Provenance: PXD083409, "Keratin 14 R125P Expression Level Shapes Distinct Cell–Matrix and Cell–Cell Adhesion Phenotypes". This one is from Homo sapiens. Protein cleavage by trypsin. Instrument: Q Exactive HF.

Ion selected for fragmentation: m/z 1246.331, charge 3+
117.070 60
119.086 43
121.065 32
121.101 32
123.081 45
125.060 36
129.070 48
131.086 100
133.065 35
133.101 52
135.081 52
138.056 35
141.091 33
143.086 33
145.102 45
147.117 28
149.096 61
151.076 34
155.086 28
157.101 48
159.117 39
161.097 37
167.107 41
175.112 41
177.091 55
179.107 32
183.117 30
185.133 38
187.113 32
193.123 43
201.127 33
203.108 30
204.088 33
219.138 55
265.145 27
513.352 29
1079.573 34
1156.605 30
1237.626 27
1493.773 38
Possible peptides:
  IAELC[Carbamidomethyl]ANSIKDYELQLASYTSGLETLLNIPIKR, 0.60
  another sequence or form, 0.40
Observed mass: 3735.971 Da
Fragment ions: 513.352 is y4